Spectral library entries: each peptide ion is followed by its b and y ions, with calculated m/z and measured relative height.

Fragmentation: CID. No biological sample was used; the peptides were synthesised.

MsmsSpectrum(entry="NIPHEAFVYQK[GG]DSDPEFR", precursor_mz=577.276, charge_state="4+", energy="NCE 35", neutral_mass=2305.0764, ions=[(228.134, 3, "b2"), (274.645, 3, "y4++"), (322.187, 1, "y2"), (412.527, 3, "y9+++"), (454.735, 2, "b8++"), (466.881, 3, "y10+++"), (499.904, 1, "y11+++"), (536.267, 2, "b9++"), (548.283, 5, "y4"), (548.927, 3, "y12+++"), (554.257, 3, "y8++"), (600.296, 1, "b10++"), (618.286, 2, "y9++"), (619.292, 2, "b15+++"), (662.326, 3, "b6"), (663.310, 1, "y5"), (693.657, 100, "y16+++"), (699.818, 6, "y10++"), (731.352, 1, "y17+++"), (749.352, 2, "y11++"), (809.394, 1, "b7"), (879.908, 2, "b14++"), (908.462, 1, "b8")])

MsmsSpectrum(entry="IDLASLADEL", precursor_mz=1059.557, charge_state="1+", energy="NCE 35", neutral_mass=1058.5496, ions=[(413.239, 3, "b4"), (500.271, 7, "b5"), (560.293, 8, "y5"), (613.356, 19, "b6"), (647.325, 13, "y6"), (684.393, 22, "b7"), (718.362, 5, "y7"), (799.420, 38, "b8"), (831.446, 9, "y8"), (928.462, 100, "b9"), (946.473, 4, "y9")])

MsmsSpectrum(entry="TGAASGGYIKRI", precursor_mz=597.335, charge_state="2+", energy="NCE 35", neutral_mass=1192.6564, ions=[(230.114, 33, "b3"), (288.203, 18, "y2"), (301.151, 12, "b4"), (375.237, 2, "y6++"), (388.183, 5, "b5"), (403.748, 9, "y7++"), (416.298, 25, "y3"), (445.204, 2, "b6"), (447.264, 30, "y8++"), (453.738, 1, "b10++"), (482.782, 74, "y9++"), (502.226, 2, "b7"), (518.301, 69, "y10++"), (529.382, 28, "y4"), (531.788, 38, "b11++"), (546.812, 37, "y11++"), (665.289, 5, "b8"), (692.445, 17, "y5"), (749.467, 33, "y6"), (778.373, 9, "b9"), (806.488, 93, "y7"), (893.520, 100, "y8"), (906.468, 3, "b10"), (964.557, 24, "y9"), (1035.595, 4, "y10")])

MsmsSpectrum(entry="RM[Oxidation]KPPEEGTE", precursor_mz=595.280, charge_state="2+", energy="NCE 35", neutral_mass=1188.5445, ions=[(249.108, 2, "y2"), (304.144, 4, "b2"), (306.130, 5, "y3"), (378.197, 4, "b6++"), (432.239, 45, "b3"), (435.172, 15, "y4"), (442.718, 45, "b7++"), (443.711, 4, "y8++"), (471.229, 24, "b8++"), (517.229, 12, "y9++"), (521.753, 32, "b9++"), (529.292, 3, "b4"), (564.215, 12, "y5"), (626.344, 4, "b5"), (661.268, 14, "y6"), (755.387, 26, "b6"), (758.320, 100, "y7"), (884.429, 4, "b7"), (886.415, 6, "y8"), (941.451, 7, "b8"), (1033.451, 7, "y9")])

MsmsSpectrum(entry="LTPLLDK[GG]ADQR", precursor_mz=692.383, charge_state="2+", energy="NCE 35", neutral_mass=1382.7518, ions=[(303.178, 10, "y2"), (418.204, 2, "y3"), (425.276, 1, "b4"), (489.242, 3, "y4"), (538.360, 2, "b5"), (585.317, 100, "y9++"), (635.841, 6, "y10++"), (653.387, 2, "b6"), (731.379, 5, "y5"), (846.406, 7, "y6"), (895.525, 1, "b7"), (959.490, 4, "y7"), (966.562, 2, "b8"), (1081.589, 5, "b9"), (1169.627, 3, "y9")])

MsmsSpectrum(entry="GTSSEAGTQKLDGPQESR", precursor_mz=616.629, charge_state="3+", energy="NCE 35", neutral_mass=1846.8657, ions=[(262.151, 9, "y2"), (308.656, 11, "y5++"), (333.140, 2, "b4"), (337.167, 16, "y6++"), (391.194, 7, "y3"), (394.680, 2, "y7++"), (451.222, 4, "y8++"), (462.183, 13, "b5"), (474.225, 9, "b10++"), (515.270, 22, "y9++"), (519.252, 4, "y4"), (530.767, 16, "b11++"), (533.220, 16, "b6"), (579.299, 22, "y10++"), (588.281, 40, "b12++"), (590.242, 16, "b7"), (629.823, 16, "y11++"), (658.334, 96, "y12++"), (673.326, 42, "y6"), (693.852, 100, "y13++"), (729.347, 2, "b15++"), (758.374, 38, "y14++"), (788.353, 49, "y7"), (793.868, 7, "b16++"), (801.890, 40, "y15++"), (819.348, 9, "b9"), (837.384, 7, "b17++"), (845.406, 96, "y16++"), (901.437, 9, "y8"), (947.443, 4, "b10"), (1060.527, 2, "b11"), (1175.554, 4, "b12"), (1232.575, 2, "b13")])

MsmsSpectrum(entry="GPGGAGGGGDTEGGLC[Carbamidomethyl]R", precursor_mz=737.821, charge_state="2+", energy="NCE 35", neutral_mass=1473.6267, ions=[(212.103, 1, "b3"), (269.124, 4, "b4"), (335.150, 10, "y2"), (340.162, 18, "b5"), (397.183, 9, "b6"), (448.234, 5, "y3"), (454.204, 4, "b7"), (505.255, 10, "y4"), (511.226, 5, "b8"), (539.733, 1, "y11++"), (562.277, 50, "y5"), (568.247, 7, "b9"), (603.762, 6, "y13++"), (632.273, 10, "y14++"), (660.784, 12, "y15++"), (683.274, 26, "b10"), (691.319, 18, "y6"), (709.310, 27, "y16++"), (784.322, 2, "b11"), (792.367, 46, "y7"), (907.394, 12, "y8"), (913.365, 11, "b12"), (964.415, 27, "y9"), (970.386, 3, "b13"), (1021.437, 41, "y10"), (1027.408, 2, "b14"), (1078.458, 45, "y11"), (1135.480, 100, "y12"), (1140.492, 4, "b15"), (1206.517, 18, "y13"), (1263.538, 5, "y14"), (1300.522, 3, "b16"), (1320.560, 15, "y15")])

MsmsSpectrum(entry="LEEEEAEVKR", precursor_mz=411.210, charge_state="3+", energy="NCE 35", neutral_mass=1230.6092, ions=[(152.111, 1, "y2++"), (201.645, 2, "y3++"), (243.134, 16, "b2"), (301.685, 7, "y5++"), (303.214, 1, "y2"), (366.206, 3, "y6++"), (372.177, 1, "b3"), (402.282, 2, "y3"), (430.727, 7, "y7++"), (495.249, 100, "y8++"), (531.325, 1, "y4"), (559.770, 44, "y9++"), (602.362, 1, "y5")])